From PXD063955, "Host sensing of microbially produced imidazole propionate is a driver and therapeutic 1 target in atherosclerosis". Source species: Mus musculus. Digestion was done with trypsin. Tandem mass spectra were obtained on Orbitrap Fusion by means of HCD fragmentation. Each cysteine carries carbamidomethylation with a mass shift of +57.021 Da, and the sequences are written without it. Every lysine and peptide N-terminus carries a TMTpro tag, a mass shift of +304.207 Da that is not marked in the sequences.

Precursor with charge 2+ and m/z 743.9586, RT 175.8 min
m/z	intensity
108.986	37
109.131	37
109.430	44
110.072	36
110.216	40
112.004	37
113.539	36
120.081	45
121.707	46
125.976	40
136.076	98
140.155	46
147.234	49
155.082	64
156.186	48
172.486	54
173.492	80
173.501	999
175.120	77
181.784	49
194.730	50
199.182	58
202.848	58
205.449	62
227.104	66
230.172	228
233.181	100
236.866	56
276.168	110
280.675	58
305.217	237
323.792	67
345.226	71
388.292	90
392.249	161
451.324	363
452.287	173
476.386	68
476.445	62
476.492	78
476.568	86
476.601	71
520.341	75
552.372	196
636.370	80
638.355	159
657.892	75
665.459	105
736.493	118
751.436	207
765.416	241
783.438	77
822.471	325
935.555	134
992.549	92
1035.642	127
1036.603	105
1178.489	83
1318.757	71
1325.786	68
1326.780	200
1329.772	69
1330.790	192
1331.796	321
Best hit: FGELALTK (confidence 0.99)
Elemental formula: C57[13C]14H117N11[15N]4O18
Theoretical neutral mass: 1485.9052 Da
Precursor mass error: -1.7 ppm
Share of listed intensity explained: 31%
Cleavages seen: 6 of 7
Organism: Mus musculus
Residues the ladder does not order: G2-E3
Ion assignments:
imm F: 120.081
intact tag: 305.217
y1: 451.324
b1: 452.287
y2: 552.372
b3: 638.355
y3: 665.459
y4: 736.493
b4: 751.436
b5: 822.471
b6: 935.555
y7: 1035.642
b7: 1036.603